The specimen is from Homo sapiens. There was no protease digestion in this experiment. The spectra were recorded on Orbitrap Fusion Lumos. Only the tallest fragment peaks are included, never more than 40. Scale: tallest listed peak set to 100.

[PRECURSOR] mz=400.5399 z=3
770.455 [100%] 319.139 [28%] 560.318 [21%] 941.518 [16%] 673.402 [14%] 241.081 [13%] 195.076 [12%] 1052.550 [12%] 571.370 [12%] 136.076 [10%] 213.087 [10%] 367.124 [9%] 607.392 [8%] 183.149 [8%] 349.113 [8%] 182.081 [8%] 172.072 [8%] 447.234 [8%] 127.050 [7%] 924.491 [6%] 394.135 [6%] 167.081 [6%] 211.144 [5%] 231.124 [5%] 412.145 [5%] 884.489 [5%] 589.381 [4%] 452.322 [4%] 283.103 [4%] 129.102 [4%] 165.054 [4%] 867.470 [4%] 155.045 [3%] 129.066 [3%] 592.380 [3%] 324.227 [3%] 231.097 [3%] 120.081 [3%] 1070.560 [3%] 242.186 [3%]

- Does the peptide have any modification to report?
  No modification to report.

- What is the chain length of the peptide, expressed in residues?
  10 amino acid residues.

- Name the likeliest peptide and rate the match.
  #1 EEGNPLLKHY - near certain, 99%

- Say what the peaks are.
  136.076: Y immonium
172.072: GN internal
182.081: y1
183.149: PL-28 internal
211.144: PL internal
231.097: a2
241.081: b2-18
242.186: LK internal
319.139: y2
324.227: PLL internal
412.145: b4-18
447.234: y3
452.322: PLLK internal
560.318: y4
589.381: PLLKH internal
673.402: y5
770.455: y6
867.470: y7-17
884.489: y7
924.491: y8-17
941.518: y8
1052.550: y9-18
1070.560: y9

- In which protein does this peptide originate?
  Neutral amino acid transporter B(0) (SLC1A5, Q15758), residues 515 to 524.